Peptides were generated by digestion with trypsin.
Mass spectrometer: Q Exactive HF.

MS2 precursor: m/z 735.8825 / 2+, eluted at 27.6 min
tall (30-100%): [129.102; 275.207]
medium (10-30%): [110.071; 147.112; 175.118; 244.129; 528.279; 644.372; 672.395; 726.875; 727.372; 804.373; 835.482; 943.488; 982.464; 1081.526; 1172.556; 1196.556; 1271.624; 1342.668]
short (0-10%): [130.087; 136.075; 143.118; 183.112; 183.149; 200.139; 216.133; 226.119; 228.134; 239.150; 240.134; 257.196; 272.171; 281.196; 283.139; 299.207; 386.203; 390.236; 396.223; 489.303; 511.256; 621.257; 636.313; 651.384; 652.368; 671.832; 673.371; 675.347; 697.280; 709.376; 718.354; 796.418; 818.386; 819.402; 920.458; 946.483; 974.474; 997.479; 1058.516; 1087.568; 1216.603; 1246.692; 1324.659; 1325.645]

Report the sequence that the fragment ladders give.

The precursor ion at m/z 735.8825 carries charge 2+, so its neutral mass is 1469.750 Da.

y ladder (C-terminus first), start = water + proton (19.018):
y1 147.112: +128.094 = K
y2 275.207: +128.095 = K
y3 390.236: +115.029 = D
y4 489.303: +99.067 = V
y5 652.368: +163.065 = Y
y6 709.376: +57.008 = G
y7 796.418: +87.042 = S
y8 943.488: +147.070 = F
y9 1058.516: +115.028 = D
y10 1172.556: +114.040 = N
y11 1271.624: +99.068 = V
y12 1342.668: +71.044 = A
From: last y ion; to: whole peptide (MH+); difference: 128.09 = K

Here is the b series, read from the N-terminus and starting from a proton (1.007):
b2 200.139: +199.132 = maybe A + K; order not shown
b3 299.207: +99.068 = V
b5 528.279: +229.072 = maybe D + N; order not shown
b6 675.347: +147.068 = F
b8 819.402: +144.055 = maybe G + S; order not shown
b9 982.464: +163.062 = Y
b10 1081.526: +99.062 = V
b11 1196.556: +115.030 = D
b12 1324.659: +128.103 = K
From the last b ion to the whole peptide (MH+ - H2O): 128.09 = K

Peptide matched to the spectrum: KAVNDFSGYVDKK, computed mass 1469.751 Da.

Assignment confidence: very high
Matched peaks: y1-H2O (129.10); y2 (275.21); b11 (1196.56); parent-NH3 2+ (727.37); y1 (147.11); y10 (1172.56); y11 (1271.62); y12 (1342.67); parent-H2O 2+ (726.88); y8 (943.49); b9 (982.46); b5 (528.28); b10 (1081.53); internal DK (244.13); y12 2+ (671.83); y3 (390.24); y1-NH3 (130.09); b3 (299.21); y7 (796.42); b8 (819.40); b2 (200.14); imm(Y) (136.08); y5 (652.37); y9 (1058.52); b4-NH3 (396.22); y6 (709.38); y12-NH3 (1325.65); b3-H2O (281.20); b12 (1324.66); y2-H2O (257.20); b2-NH3 (183.11); internal DK-CO (216.13); y11 2+ (636.31); y4 (489.30); b6 (675.35); b5-NH3 (511.26)
Further peaks fit a co-eluting peptide: QKELGLPTSDEQK (2+), giving b3 (386.20); y7 (804.37); y9 (974.47); y10 (1087.57); y11 (1216.60)